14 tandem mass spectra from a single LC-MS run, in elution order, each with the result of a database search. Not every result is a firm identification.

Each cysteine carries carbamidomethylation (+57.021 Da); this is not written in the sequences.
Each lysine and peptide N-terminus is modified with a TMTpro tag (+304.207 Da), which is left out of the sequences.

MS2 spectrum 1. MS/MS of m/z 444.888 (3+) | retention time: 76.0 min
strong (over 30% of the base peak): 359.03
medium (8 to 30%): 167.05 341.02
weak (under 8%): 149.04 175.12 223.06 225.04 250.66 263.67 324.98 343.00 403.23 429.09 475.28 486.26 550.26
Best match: TS[Phospho]PLM[Oxidation]LDR
Match confidence: 75%
Competing matches: T[Phospho]SPLM[Oxidation]LDR [10%]; none of these [15%]
Measured neutral mass: 1331.642 Da
Ion assignments under the best match: y1 (175.12) | y3 (403.23) | y4 (550.26) | y4-CH4SO (486.26) | b2-H3PO4 (475.28)

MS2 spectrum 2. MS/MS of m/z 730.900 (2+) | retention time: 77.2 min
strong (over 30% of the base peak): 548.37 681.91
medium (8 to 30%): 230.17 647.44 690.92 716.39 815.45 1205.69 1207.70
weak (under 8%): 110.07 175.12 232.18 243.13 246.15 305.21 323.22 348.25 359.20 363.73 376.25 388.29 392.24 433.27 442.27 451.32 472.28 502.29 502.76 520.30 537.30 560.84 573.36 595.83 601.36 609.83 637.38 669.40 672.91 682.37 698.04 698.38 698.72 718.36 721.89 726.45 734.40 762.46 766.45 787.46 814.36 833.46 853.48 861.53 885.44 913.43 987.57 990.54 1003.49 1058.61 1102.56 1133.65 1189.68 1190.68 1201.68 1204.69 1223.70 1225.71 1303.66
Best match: AGS[Phospho]VDVPK
Match confidence: 99%
Elemental formula: C49[13C]14H108N11[15N]4O21P | Monoisotopic mass: 1459.7933 Da | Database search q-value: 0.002 | Measured neutral mass: 1459.785 Da | Residues the ladder does not order: none
Ion assignments: y1 (451.32) | y2 (548.37) | y3 (647.44) | y4 (762.46) | y5 (861.53) | b1 (376.25) | b2 (433.27) | b5 (814.36) | b6 (913.43) | y7-H3PO4 (987.57) | b3-H3PO4 (502.29) | b4-H3PO4 (601.36) | b5-H3PO4 (716.39) | b6-H3PO4 (815.45) | a1 (348.25) | a6 (885.44) | precursor-H3PO4^2+ (681.91) | precursor-H2O^2+ (721.89) | tag ion (305.21)

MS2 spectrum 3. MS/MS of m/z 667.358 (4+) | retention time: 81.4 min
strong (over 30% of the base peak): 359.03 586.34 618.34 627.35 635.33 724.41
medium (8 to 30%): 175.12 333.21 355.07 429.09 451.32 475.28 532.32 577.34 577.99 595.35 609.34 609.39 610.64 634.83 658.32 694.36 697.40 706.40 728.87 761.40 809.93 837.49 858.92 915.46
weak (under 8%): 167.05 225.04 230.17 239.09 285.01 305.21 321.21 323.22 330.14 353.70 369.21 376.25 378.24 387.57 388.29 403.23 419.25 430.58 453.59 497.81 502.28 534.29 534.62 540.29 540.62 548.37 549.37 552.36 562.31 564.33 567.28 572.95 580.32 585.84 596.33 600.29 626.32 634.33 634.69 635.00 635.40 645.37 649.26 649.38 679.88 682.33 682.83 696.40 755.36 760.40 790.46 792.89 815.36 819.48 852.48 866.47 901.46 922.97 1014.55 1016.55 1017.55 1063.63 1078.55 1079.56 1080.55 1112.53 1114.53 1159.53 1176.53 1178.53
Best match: AADKS[Phospho]PESQNLIDGTK
Match confidence: 99%
Elemental formula: C93[13C]21H192N23[15N]6O40P | Monoisotopic mass: 2665.4146 Da | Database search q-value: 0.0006 | Measured neutral mass: 2665.403 Da | Residues the ladder does not order: A2-D3, S5-E7, S8-N10
Ion assignments: y1 (451.32) | y2 (552.36) | y3 (609.39) | y4 (724.41) | y5 (837.49) | y5^2+ (419.25) | b1 (376.25) | b3 (562.31) | b4^2+ (497.81) | b7^2+ (694.36) | b10^2+ (858.92) | b11^2+ (915.46) | y4-H2O (706.40) | y4-H2O^2+ (353.70) | y5-H2O (819.48) | b5-H3PO4 (1063.63) | b5-H3PO4^2+ (532.32) | b7-H3PO4^2+ (645.37) | b8-H2O^2+ (728.87) | b9-H2O^2+ (792.89) | b10-H3PO4^2+ (809.93) | b11-H3PO4^2+ (866.47) | internal SQN (330.14) | tag ion (305.21)

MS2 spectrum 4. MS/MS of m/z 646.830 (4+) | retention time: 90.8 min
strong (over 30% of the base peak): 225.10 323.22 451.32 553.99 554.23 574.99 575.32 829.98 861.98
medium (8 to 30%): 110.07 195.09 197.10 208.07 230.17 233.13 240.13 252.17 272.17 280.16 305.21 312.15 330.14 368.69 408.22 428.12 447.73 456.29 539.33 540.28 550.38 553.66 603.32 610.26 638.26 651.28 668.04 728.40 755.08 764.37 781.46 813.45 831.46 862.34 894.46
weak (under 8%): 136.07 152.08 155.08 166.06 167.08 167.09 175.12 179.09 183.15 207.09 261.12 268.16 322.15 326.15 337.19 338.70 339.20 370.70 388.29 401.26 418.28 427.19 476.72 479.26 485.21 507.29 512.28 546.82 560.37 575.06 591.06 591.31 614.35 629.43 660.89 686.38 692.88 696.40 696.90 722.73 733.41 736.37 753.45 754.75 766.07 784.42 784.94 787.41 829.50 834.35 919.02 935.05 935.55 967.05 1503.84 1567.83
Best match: unassigned
Measured neutral mass: 2583.291 Da

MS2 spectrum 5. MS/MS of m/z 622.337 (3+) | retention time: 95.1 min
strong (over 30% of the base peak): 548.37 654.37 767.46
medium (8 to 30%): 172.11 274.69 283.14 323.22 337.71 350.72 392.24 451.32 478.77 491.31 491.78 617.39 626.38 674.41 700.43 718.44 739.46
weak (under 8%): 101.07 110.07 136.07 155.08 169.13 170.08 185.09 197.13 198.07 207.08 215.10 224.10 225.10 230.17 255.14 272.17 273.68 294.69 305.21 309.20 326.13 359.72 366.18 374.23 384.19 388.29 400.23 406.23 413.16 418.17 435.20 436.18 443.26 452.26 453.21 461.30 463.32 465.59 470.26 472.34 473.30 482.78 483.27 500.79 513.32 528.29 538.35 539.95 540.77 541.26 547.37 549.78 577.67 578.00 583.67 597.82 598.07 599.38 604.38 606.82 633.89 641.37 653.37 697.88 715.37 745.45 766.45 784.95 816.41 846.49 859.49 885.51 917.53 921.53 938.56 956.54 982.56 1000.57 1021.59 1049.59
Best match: SVYLPGQTS[Phospho]PK
Match confidence: 99%
Elemental formula: C69[13C]14H136N15[15N]4O26P | Monoisotopic mass: 1863.9993 Da | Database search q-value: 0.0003 | Measured neutral mass: 1863.989 Da | Residues the ladder does not order: P5-G6
Ion assignments: y1 (451.32) | y2 (548.37) | y2^2+ (274.69) | y3 (715.37) | y4 (816.41) | y7^2+ (549.78) | b1 (392.24) | b2 (491.31) | b3 (654.37) | b4 (767.46) | b6 (921.53) | b7 (1049.59) | y3-H3PO4 (617.39) | y3-H3PO4^2+ (309.20) | y4-H3PO4 (718.44) | y4-H3PO4^2+ (359.72) | y6-H3PO4^2+ (452.26) | y7-H3PO4 (1000.57) | y7-H3PO4^2+ (500.79) | y7-H2O^2+ (540.77) | y7-NH3^2+ (541.26) | b2-H2O (473.30) | b5-H2O (846.49) | a2 (463.32) | a3 (626.38) | a4 (739.46) | a7 (1021.59) | internal PG (155.08) | internal PGQ (283.14) | internal PGQT (384.19) | immonium Q (101.07) | immonium Y (136.07) | tag ion (305.21)

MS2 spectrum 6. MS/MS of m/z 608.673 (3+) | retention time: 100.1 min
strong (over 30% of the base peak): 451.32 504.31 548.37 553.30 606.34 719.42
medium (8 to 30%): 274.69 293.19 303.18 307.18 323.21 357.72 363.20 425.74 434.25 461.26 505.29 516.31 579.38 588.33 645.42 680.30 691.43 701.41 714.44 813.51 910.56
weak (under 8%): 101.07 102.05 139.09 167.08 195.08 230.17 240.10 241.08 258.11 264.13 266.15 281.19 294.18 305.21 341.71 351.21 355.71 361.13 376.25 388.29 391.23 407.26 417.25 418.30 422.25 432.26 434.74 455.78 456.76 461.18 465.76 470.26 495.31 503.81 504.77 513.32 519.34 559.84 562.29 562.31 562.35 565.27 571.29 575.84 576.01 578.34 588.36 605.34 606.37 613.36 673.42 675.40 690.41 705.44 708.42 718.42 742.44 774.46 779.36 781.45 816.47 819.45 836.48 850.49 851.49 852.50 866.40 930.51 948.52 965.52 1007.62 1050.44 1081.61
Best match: EATLPPVS[Phospho]PPK
Match confidence: 99%
Elemental formula: C68[13C]14H137N14[15N]4O25P | Monoisotopic mass: 1823.0091 Da | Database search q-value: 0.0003 | Measured neutral mass: 1822.997 Da | Residues the ladder does not order: P6-S8
Ion assignments: y1 (451.32) | y2 (548.37) | y2^2+ (274.69) | y3 (645.42) | y3^2+ (323.21) | y6^2+ (504.77) | y7^2+ (553.30) | b1 (434.25) | b2 (505.29) | b3 (606.34) | b4 (719.42) | b5 (816.47) | y4-H3PO4 (714.44) | y4-H3PO4^2+ (357.72) | y5-H3PO4 (813.51) | y5-H3PO4^2+ (407.26) | y6-H3PO4 (910.56) | y6-H3PO4^2+ (455.78) | y7-H3PO4 (1007.62) | y7-H3PO4^2+ (504.31) | b3-H2O (588.33) | b4-H2O (701.41) | b8-H3PO4 (1081.61) | a3 (578.34) | a4 (691.43) | precursor-H3PO4^3+ (576.01) | internal PPV (294.18) | internal PPVS[Phospho] (461.18) | immonium E (102.05) | tag ion (305.21)

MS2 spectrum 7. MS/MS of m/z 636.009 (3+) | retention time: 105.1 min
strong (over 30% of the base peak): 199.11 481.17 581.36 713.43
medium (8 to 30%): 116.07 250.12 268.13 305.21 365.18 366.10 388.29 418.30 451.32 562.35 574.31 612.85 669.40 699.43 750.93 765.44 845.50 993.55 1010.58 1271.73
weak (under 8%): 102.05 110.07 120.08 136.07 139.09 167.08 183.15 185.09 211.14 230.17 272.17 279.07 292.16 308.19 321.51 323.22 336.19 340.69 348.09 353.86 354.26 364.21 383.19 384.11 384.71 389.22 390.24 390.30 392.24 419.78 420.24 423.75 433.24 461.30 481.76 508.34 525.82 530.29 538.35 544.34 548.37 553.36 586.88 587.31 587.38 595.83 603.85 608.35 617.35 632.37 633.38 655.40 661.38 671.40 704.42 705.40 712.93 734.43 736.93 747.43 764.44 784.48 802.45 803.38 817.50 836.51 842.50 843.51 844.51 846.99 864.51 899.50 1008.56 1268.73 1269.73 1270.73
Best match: LYPSVEKPST[Phospho]P
Match confidence: 95%
Elemental formula: C72[13C]14H139N14[15N]4O27P | Monoisotopic mass: 1905.0146 Da | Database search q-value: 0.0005 | Measured neutral mass: 1905.005 Da | Residues the ladder does not order: P3-S4, S9-T10
Ion assignments: y1 (116.07) | y3 (384.11) | y4 (481.17) | b1 (418.30) | b2 (581.36) | b4 (765.44) | b5 (864.51) | b6 (993.55) | b7^2+ (713.43) | y2-H3PO4 (199.11) | y2-H2O (279.07) | y3-H2O (366.10) | y4-H3PO4 (383.19) | b4-H2O (747.43) | b7-H2O^2+ (704.42) | b10-H3PO4^2+ (846.99) | a1 (390.30) | a2 (553.36) | a5 (836.51) | internal PS-H2O (167.08) | internal PS (185.09) | internal EK-H2O (544.34) | internal EK (562.35) | internal PSVEK (845.50) | immonium E (102.05) | immonium Y (136.07) | tag ion (305.21)

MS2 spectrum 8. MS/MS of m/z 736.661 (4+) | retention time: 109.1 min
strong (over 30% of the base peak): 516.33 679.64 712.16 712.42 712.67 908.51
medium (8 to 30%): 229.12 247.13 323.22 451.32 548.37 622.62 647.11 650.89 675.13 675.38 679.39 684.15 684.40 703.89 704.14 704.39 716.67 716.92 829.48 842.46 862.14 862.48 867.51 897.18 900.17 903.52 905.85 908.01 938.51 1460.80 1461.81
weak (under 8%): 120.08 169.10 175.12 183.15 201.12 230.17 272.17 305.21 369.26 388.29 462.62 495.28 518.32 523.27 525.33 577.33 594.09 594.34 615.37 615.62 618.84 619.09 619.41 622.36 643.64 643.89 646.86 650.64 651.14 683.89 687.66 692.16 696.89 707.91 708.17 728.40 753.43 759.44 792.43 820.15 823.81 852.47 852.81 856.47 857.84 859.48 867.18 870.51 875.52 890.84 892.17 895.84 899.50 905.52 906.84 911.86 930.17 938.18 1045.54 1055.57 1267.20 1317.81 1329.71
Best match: KGPAS[Phospho]PTRPAAPRPTEAPLLDL
Match confidence: 65%
Competing matches: none of these [35%]
Measured neutral mass: 2942.615 Da
Ion assignments: y2 (247.13) | y12^2+ (646.86) | y14 (1460.80) | y16^2+ (859.48) | y17^2+ (908.01) | b1^2+ (369.26) | b8^3+ (495.28) | b19^3+ (862.14) | b21^3+ (938.18) | y2-H2O (229.12) | b5-H3PO4^2+ (516.33) | precursor-H3PO4^4+ (712.16) | tag ion (305.21) | precursor-H3PO4^4+ isotope (712.42) | precursor-H3PO4^4+ 2nd isotope (712.67) | b19^3+ isotope (862.48) | y17^2+ isotope (908.51) | b21^3+ isotope (938.51) | y14 isotope (1461.81)

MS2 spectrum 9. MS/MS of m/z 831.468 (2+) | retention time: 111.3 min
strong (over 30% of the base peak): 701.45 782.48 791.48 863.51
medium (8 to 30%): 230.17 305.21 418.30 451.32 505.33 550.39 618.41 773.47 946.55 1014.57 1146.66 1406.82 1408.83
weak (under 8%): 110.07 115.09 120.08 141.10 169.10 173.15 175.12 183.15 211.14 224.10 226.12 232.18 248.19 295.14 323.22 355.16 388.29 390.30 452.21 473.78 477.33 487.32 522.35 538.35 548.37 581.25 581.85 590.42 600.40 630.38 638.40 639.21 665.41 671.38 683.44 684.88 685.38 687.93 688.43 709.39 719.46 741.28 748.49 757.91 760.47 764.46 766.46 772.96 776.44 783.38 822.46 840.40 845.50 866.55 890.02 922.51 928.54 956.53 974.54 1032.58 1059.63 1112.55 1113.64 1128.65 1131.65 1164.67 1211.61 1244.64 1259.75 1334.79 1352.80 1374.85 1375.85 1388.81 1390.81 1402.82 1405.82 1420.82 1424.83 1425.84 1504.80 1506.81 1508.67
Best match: LSLT[Phospho]PTDVK
Match confidence: 99%
Elemental formula: C59[13C]14H127N12[15N]4O24P | Monoisotopic mass: 1660.9298 Da | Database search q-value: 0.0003 | Measured neutral mass: 1660.921 Da | Residues the ladder does not order: none
Ion assignments: y1 (451.32) | y2 (550.39) | y3 (665.41) | y4 (766.46) | y5 (863.51) | y8 (1244.64) | b1 (418.30) | b2 (505.33) | b3 (618.41) | b7 (1112.55) | b8 (1211.61) | y5-H2O (845.50) | y6-H3PO4 (946.55) | y6-H3PO4^2+ (473.78) | y7-H3PO4 (1059.63) | y8-H3PO4 (1146.66) | b2-H2O (487.32) | b3-H2O (600.40) | b4-H3PO4 (701.45) | b7-H3PO4 (1014.57) | b8-H3PO4 (1113.64) | a1 (390.30) | a2 (477.33) | a3 (590.42) | precursor-H3PO4^2+ (782.48) | precursor-H2O^2+ (822.46) | tag ion (305.21)

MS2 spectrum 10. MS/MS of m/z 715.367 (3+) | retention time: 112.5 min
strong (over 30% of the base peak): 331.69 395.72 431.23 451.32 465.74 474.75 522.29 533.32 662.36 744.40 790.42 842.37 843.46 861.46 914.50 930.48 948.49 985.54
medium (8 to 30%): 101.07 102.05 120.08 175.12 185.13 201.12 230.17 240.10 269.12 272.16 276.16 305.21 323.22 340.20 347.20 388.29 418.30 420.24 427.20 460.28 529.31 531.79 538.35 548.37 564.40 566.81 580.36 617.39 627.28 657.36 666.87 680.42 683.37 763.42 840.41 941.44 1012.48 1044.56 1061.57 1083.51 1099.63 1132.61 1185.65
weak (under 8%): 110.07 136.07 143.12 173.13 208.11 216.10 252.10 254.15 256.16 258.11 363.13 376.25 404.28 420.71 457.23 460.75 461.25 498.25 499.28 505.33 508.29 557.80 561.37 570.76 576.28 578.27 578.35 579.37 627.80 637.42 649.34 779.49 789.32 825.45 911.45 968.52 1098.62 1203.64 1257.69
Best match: DIEQASLAAVSQS[Phospho]LATR
Match confidence: 98%
Elemental formula: C81[13C]7H152N23[15N]2O34P | Monoisotopic mass: 2143.0847 Da | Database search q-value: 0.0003 | Measured neutral mass: 2143.079 Da | Residues the ladder does not order: S11-Q12
Ion assignments: y1 (175.12) | y2 (276.16) | y3 (347.20) | y4 (460.28) | y5 (627.28) | y7 (842.37) | y8 (941.44) | y9 (1012.48) | y10 (1083.51) | b1 (420.24) | b2 (533.32) | b3 (662.36) | b4 (790.42) | b5 (861.46) | b6 (948.49) | b7 (1061.57) | b8 (1132.61) | b9 (1203.64) | y5-H3PO4 (529.31) | y6-H3PO4 (657.36) | y7-H3PO4 (744.40) | y9-H3PO4 (914.50) | y10-H3PO4 (985.54) | y11-H3PO4 (1098.62) | b6-H2O (930.48) | a2 (505.33) | internal SL-CO (173.13) | internal LA (185.13) | internal SL (201.12) | internal SQ (216.10) | internal EQ-H2O (240.10) | internal ASL-H2O (254.15) | internal LAA (256.16) | internal EQ (258.11) | internal ASL (272.16) | immonium Q (101.07) | immonium E (102.05) | tag ion (305.21) | y11-H3PO4 isotope (1099.63)

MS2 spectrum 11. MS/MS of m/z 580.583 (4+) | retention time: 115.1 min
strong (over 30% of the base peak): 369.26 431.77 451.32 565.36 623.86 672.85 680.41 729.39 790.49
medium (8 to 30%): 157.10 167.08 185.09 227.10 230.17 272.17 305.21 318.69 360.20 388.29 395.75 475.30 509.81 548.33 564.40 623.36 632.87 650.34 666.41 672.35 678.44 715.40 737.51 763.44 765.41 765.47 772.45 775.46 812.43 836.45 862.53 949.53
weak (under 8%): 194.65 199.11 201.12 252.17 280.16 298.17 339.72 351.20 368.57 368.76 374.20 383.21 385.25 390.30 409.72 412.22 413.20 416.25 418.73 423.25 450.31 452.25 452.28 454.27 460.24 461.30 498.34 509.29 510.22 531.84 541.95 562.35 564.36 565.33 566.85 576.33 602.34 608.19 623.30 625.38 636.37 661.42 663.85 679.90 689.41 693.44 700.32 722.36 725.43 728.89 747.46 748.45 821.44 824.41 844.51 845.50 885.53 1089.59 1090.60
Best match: KPDS[Phospho]LDLPSLNK
Match confidence: 99%
Elemental formula: C82[13C]21H175N18[15N]6O32P | Monoisotopic mass: 2318.3068 Da | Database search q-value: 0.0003 | Measured neutral mass: 2318.303 Da | Residues the ladder does not order: P2-D3, S4-D6
Ion assignments: y1 (451.32) | y2 (565.36) | y3 (678.44) | y3^2+ (339.72) | y4 (765.47) | y5 (862.53) | y5^2+ (431.77) | b1 (737.51) | b1^2+ (369.26) | b3^2+ (475.30) | b6^2+ (672.85) | b7^2+ (729.39) | b9^2+ (821.44) | y2-NH3 (548.33) | y3-NH3 (661.42) | y4-H2O (747.46) | y4-NH3 (748.45) | y5-H2O (844.51) | y5-NH3 (845.50) | y5-NH3^2+ (423.25) | b4-H3PO4^2+ (509.81) | b6-H3PO4^2+ (623.86) | b6-H2O^2+ (663.85) | b7-H3PO4^2+ (680.41) | b9-H3PO4^2+ (772.45) | b9-H2O^2+ (812.43) | precursor-NH3^4+ (576.33) | internal PS-CO (157.10) | internal PS-H2O (167.08) | internal PS (185.09) | internal SL (201.12) | internal LPS-H2O (280.16) | internal LPS (298.17) | internal PSLN (412.22) | internal DLPS (413.20) | internal PDS[Phospho]LD (608.19) | tag ion (305.21)

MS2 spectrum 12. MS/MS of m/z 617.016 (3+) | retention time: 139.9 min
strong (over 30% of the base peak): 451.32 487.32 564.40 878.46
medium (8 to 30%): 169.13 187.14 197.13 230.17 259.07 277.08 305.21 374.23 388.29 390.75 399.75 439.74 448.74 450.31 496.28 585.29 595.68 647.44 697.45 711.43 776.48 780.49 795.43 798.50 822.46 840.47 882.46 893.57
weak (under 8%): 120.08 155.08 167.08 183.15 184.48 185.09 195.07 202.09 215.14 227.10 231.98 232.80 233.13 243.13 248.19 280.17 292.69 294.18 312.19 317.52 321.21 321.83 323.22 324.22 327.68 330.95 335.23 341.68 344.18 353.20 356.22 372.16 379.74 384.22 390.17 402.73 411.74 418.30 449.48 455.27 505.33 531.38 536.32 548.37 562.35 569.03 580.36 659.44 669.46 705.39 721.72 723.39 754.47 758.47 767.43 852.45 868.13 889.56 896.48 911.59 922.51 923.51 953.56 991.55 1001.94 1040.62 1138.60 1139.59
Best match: S[Phospho]LPITIEM[Oxidation]LK
Match confidence: 99%
Elemental formula: C68[13C]14H144N13[15N]4O25PS | Monoisotopic mass: 1848.0329 Da | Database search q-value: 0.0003 | Measured neutral mass: 1848.026 Da | Residues the ladder does not order: S1-L2, P3-I4
Ion assignments: y1 (451.32) | y2 (564.40) | y3 (711.43) | y3^2+ (356.22) | y4 (840.47) | y5 (953.56) | b2 (585.29) | b4 (795.43) | b5 (896.48) | b7 (1138.60) | y3-CH4SO (647.44) | y3-CH4SO^2+ (324.22) | y4-CH4SO (776.48) | y4-H2O (822.46) | y4-H2O^2+ (411.74) | y5-CH4SO (889.56) | b2-H3PO4 (487.32) | b4-H3PO4 (697.45) | b5-H3PO4 (798.50) | b5-H2O (878.46) | b6-H3PO4 (911.59) | b6-H2O (991.55) | b7-H3PO4 (1040.62) | a4 (767.43) | precursor-CH4SO^3+ (595.68) | internal IT-CO (187.14) | internal IT-H2O (197.13) | internal IT (215.14) | internal IE (243.13) | internal EM[Oxidation]-H2O (259.07) | internal EM[Oxidation] (277.08) | internal PIT-H2O (294.18) | internal PIT (312.19) | internal TIE (344.18) | internal IEM[Oxidation]-H2O (372.16) | internal IEM[Oxidation] (390.17) | tag ion (305.21)

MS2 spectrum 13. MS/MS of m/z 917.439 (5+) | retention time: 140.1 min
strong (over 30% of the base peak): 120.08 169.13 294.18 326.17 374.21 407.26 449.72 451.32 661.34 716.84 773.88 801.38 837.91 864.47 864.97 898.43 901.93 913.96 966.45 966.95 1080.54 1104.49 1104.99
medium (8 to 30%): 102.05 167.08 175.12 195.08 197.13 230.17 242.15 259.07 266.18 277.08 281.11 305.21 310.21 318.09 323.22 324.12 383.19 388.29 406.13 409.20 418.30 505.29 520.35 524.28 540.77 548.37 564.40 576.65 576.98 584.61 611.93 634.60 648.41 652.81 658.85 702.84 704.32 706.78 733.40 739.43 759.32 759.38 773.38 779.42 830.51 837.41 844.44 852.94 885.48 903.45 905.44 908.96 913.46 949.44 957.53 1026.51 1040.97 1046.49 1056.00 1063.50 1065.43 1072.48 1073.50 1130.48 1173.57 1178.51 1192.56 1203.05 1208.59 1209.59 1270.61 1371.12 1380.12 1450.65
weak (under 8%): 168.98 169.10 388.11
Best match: EASS[Phospho]PPTHIQLQEEM[Oxidation]EPVEGPAPPVLIQLS[Phospho]PPNTDAGAR
Match confidence: 55%
Competing matches: EAS[Phospho]SPPTHIQLQEEM[Oxidation]EPVEGPAPPVLIQLS[Phospho]PPNTDAGAR [35%]
Measured neutral mass: 4582.159 Da
Ion assignments under the best match: y1 (175.12) | y4 (374.21) | y7 (704.32) | y8 (801.38) | y9 (898.43) | y9^2+ (449.72) | y10 (1065.43) | y11 (1178.51) | y17^2+ (913.46) | b2 (505.29) | b4 (759.32) | b9^2+ (652.81) | b10^2+ (716.84) | b11^2+ (773.38) | b12^2+ (837.41) | b13^2+ (901.93) | b14^2+ (966.45) | b16^2+ (1104.49) | y11-H3PO4 (1080.54) | y11-H3PO4^2+ (540.77) | y12-H3PO4 (1208.59) | y17-H3PO4^2+ (864.47) | b4-H3PO4 (661.34) | b13-H3PO4^2+ (852.94) | b22-NH3^2+ (1371.12) | internal PPV (294.18) | internal PVL (310.21) | internal EPV (326.17) | internal PVEG (383.19) | internal EEM[Oxidation]-H2O (388.11) | internal EEM[Oxidation] (406.13) | internal PPVL (407.26) | internal PPVLI (520.35) | internal PPVLIQ (648.41) | immonium E (102.05) | tag ion (305.21) | b11^2+ isotope (773.88) | b12^2+ isotope (837.91) | y17-H3PO4^2+ isotope (864.97) | y17^2+ isotope (913.96) | b14^2+ isotope (966.95) | b16^2+ isotope (1104.99) | y12-H3PO4 isotope (1209.59)

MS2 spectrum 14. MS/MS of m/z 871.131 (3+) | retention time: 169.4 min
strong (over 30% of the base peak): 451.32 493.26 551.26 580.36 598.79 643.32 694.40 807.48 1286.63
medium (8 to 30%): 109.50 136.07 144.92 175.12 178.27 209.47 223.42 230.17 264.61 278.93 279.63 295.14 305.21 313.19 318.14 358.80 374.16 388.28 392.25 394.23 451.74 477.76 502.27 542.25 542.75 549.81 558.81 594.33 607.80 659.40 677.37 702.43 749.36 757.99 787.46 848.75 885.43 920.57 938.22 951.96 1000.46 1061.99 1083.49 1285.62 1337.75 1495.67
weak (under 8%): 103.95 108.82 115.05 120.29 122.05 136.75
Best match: TIS[Phospho]AQDTLAYATALLNEK
Match confidence: 55%
Competing matches: T[Phospho]ISAQDTLAYATALLNEK [40%]
Measured neutral mass: 2610.371 Da
Ion assignments under the best match: y1 (451.32) | y2 (580.36) | y3 (694.40) | y4 (807.48) | y5 (920.57) | b5 (885.43) | b6 (1000.46) | b9 (1285.62) | y3-NH3 (677.37) | b4-H3PO4 (659.40) | b5-H3PO4 (787.46) | b7-H2O (1083.49) | immonium Y (136.07) | tag ion (305.21) | b9 isotope (1286.63)

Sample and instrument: Phosphoproteomics runs (pSer/pThr/pTyr) of TMT-labelled multiplexed samples, acquired in several TMT batches, each fractionated before LC-MS. The enzyme used for digestion was trypsin. Ion dissociation was performed by HCD.